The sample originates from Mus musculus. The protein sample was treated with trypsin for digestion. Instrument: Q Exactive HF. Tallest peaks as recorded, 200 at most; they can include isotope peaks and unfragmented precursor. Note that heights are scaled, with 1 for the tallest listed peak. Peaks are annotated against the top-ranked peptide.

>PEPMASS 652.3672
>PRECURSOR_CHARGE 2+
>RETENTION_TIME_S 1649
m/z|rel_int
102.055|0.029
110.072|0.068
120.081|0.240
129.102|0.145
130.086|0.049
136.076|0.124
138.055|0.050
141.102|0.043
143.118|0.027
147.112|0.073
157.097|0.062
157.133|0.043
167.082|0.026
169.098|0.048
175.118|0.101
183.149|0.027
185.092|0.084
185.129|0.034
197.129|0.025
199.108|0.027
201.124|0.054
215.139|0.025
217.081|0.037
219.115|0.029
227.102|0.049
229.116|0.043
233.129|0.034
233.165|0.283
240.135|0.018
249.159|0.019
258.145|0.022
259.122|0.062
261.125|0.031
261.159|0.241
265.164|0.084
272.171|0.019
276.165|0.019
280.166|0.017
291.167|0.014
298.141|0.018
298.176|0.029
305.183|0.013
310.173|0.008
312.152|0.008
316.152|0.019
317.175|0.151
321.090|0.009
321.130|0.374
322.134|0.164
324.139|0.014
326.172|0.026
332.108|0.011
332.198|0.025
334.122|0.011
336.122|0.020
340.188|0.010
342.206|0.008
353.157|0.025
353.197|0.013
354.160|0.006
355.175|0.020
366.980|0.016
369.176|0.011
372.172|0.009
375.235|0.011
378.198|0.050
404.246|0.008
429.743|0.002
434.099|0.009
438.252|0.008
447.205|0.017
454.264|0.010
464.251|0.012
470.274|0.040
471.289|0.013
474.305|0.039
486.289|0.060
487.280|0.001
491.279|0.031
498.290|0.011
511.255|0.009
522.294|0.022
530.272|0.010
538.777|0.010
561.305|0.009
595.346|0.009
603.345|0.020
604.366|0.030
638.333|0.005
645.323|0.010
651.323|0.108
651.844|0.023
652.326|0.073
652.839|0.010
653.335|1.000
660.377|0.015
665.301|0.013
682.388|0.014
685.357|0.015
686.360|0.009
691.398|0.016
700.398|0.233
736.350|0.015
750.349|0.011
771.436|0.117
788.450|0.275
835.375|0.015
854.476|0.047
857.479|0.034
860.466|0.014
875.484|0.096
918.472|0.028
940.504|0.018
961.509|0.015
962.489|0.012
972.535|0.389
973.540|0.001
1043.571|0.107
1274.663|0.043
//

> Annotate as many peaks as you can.
  147.112 y1
  291.167 y3
  378.198 y4
  491.279 y5
  604.366 y6
  691.398 y7
  788.450 y8
  875.484 y9
  972.535 y10
  1043.571 y11
  522.294 y11++
  261.159 b2
  332.198 b3
  129.102 y1-H2O
  130.086 y1-NH3
  857.479 y9-H2O
  233.165 a2
  141.102 internal-AP-CO
  157.097 internal-PS-CO
  167.082 internal-PS-H2O
  169.098 internal-AP
  185.092 internal-PS
  201.124 internal-SL
  240.135 internal-LSG-H2O
  258.145 internal-LSG
  280.166 internal-PSL-H2O
  298.176 internal-PSL
  369.176 internal-PSPS
  498.290 internal-PSLLS
  595.346 internal-PSPSLL
  120.081 Imm-F
  973.540 y10 13C

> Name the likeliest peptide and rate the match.
IFAPSPSLLSGSK (prob. 99%)
Apparently also in the isolation window: STM(+15.99)VGTPYWM(+15.99)APEVVTR/3 at m/z 652.98, with y1 175.118, y2 276.165, b3 336.122, y3 375.235, y4 474.305, y5 603.345, y6 700.398, y7 771.436, y8 918.472